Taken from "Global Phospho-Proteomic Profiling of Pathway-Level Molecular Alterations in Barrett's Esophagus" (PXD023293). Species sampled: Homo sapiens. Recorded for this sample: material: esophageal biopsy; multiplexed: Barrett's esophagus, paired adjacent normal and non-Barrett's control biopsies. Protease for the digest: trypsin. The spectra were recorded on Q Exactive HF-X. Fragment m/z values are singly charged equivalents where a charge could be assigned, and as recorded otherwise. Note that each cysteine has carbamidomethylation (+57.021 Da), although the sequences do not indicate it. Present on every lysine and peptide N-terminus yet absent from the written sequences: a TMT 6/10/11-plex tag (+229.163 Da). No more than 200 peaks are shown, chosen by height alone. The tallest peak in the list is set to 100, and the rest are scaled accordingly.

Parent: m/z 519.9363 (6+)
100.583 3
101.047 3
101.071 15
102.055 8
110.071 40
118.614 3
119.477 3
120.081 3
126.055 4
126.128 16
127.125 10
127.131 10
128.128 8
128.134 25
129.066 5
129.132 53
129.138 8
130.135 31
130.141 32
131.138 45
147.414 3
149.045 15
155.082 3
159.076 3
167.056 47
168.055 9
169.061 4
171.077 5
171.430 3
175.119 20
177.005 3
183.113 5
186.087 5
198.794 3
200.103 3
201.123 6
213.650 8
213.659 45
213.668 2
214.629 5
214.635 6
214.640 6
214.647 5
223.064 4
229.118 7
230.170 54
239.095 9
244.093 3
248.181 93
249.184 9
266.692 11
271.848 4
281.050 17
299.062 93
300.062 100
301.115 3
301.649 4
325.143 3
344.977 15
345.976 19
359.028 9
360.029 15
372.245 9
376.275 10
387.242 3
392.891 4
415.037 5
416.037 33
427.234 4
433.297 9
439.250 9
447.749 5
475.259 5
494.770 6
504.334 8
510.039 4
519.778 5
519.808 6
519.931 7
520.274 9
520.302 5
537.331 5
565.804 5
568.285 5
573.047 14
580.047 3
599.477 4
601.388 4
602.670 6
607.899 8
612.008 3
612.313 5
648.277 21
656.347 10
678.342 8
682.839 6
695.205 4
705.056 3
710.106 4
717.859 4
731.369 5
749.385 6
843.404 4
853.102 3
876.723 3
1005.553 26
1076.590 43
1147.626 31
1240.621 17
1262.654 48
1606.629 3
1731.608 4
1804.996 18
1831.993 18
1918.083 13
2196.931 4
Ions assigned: 175.12 is y1+ +R; 266.69 is y2++ +K; 439.25 is y5++ +SEE; 1005.55 is y6+ +Q; 1076.59 is y7+ +A; 1147.63 is y8+ +A; 1262.65 is y9+ +D; 494.77 is y6-NH3++; 565.80 is y8-NH3++; 101.07 is Q immonium; 102.06 is E immonium; 110.07 is H immonium; 230.17 is whole tag; 126.13 is reporter ion; 127.13 is reporter ion; 127.13 is reporter ion; 128.13 is reporter ion; 128.13 is reporter ion; 129.13 is reporter ion; 129.14 is reporter ion; 130.14 is reporter ion; 130.14 is reporter ion; 131.14 is reporter ion
Sequences that fit:
* LDQGNLHTSVSSAQGQDAAQSEEKR (90%)
PTMs: only the fixed ones
Formula: C122[13C]8H214N38[15N]2O48
Explained intensity: 36%
Cleavages seen: 7 of 24
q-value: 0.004
Taxon: Homo sapiens
Stretches of unproven order: L1-Q16, S21-E23